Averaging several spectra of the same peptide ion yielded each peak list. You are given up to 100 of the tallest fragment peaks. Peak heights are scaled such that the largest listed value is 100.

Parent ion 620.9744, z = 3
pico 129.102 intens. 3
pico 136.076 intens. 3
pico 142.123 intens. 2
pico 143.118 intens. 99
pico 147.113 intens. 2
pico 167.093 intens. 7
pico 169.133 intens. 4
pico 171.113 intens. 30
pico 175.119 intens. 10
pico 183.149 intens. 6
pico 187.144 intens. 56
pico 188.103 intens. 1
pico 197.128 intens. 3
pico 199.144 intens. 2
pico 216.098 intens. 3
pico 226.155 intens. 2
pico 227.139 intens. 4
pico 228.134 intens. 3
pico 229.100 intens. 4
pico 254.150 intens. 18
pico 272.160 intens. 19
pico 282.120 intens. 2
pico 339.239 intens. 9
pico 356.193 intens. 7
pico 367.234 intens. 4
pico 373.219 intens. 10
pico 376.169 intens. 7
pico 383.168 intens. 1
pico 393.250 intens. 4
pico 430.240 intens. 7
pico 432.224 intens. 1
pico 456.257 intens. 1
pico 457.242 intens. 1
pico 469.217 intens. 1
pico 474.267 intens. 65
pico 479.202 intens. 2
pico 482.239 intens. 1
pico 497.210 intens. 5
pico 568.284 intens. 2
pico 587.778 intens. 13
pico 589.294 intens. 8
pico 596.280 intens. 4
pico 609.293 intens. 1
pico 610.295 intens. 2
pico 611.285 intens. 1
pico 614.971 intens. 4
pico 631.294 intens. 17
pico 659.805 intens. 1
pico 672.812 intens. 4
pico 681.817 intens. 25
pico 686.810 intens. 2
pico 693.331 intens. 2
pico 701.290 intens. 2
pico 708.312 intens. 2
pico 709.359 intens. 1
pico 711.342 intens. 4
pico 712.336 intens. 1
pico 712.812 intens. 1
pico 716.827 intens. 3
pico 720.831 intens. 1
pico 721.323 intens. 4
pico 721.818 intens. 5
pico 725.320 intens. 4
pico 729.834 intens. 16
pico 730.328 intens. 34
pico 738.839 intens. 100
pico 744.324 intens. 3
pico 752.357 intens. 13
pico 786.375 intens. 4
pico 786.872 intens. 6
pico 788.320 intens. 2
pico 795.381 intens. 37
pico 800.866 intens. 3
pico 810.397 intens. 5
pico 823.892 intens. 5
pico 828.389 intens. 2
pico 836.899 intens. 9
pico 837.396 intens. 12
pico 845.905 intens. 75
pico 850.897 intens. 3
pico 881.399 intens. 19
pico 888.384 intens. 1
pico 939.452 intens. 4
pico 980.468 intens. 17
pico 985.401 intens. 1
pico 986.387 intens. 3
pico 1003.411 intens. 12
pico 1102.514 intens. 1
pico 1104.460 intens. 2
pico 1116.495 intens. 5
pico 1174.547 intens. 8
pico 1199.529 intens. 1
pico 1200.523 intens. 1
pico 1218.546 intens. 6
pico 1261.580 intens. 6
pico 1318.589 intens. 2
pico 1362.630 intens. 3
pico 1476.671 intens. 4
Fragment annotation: immonium Y = 136.076, a2 = 143.118, b2 = 171.113, y1 = 175.119, NT-CO internal = 188.103, NT internal = 216.098, IN internal = 228.134, b3-H2O = 254.150, b3 = 272.160, SH(cam) internal = 282.120, y3-NH3 = 356.193, b4-H2O = 367.234, y3 = 373.219, TSH(cam) internal = 383.168, b8-H2O²⁺ = 432.224, y4-H2O = 456.257, y4-NH3 = 457.242, y4 = 474.267, TSH(cam)V internal = 482.239, NTSH(cam) internal = 497.210, y9²⁺ = 587.778, y5 = 589.294, parent-H2O³⁺ = 614.971, y10²⁺ = 631.294, y11-H2O²⁺ = 672.812, y11²⁺ = 681.817, y12-H2O²⁺ = 729.834, y12-NH3²⁺ = 730.328, y12²⁺ = 738.839, y6 = 752.357, y13-H2O²⁺ = 786.375, y13-NH3²⁺ = 786.872, y13²⁺ = 795.381, y14-H2O²⁺ = 836.899, y14-NH3²⁺ = 837.396, y14²⁺ = 845.905, y7 = 881.399, y8 = 980.468, y9 = 1174.547, y10 = 1261.580, y11 = 1362.630, y12 = 1476.671
Rank 1: GITINTSH(cam)VEYDTPTR
Estimated probability: 0.99
Mods: carbamidomethylation on H8
Explained intensity: 76%
Stretches of unproven order: G1-I2, P14-T15

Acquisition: Taxonomy: Escherichia coli. Acquired with HCD fragmentation.